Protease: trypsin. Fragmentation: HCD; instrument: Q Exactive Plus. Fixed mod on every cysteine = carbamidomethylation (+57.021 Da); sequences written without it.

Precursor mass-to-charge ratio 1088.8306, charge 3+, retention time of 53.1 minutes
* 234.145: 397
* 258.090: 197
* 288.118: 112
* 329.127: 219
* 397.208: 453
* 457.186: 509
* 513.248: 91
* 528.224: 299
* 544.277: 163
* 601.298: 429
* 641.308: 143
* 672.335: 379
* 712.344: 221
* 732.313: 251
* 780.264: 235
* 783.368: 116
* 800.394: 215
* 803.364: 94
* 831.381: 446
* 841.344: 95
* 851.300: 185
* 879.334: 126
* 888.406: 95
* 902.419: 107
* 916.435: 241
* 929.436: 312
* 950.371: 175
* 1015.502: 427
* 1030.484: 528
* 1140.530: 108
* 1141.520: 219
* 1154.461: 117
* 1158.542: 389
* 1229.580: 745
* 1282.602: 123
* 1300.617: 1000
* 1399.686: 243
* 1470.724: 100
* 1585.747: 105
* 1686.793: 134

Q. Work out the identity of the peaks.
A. 234.145 = y(2) +SK; 397.208 = y(3) +Y; 544.277 = y(4) +F; 601.298 = y(5) +G; 672.335 = y(6) +A; 800.394 = y(7) +Q; 929.436 = y(8) +E; 1030.484 = y(9) +T; 1158.542 = y(10) +Q; 1229.580 = y(11) +A; 1300.617 = y(12) +A; 1399.686 = y(13) +V; 1470.724 = y(14) +A; 1585.747 = y(15) +D; 1686.793 = y(16) +T; 513.248 = b(5); 641.308 = b(6) +Q; 712.344 = b(7) +A; 916.435 = b(9) +GF; 1015.502 = b(10) +V; 783.368 = y(7)-NH3; 1140.530 = y(10)-H2O; 1141.520 = y(10)-NH3; 1282.602 = y(12)-H2O; 258.090 = PC internal; 288.118 = TDA internal; 329.127 = PCA internal; 457.186 = PCAQ internal; 528.224 = PCAQA internal

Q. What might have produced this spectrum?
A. AIPCAQAGFVGGGCTMTDAVAAQTEQAGFYSK (prob. 0.99)

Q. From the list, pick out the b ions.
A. b5, b6, b7, b9 and b10.

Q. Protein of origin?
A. Uncharacterized protein (CCNA_00398, A0A0H3C6R0), residues 269 to 300.

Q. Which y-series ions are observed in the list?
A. y2, y3, y4, y5, y6, y7, y8, y9, y10, y11, y12, y13, y14, y15 and y16.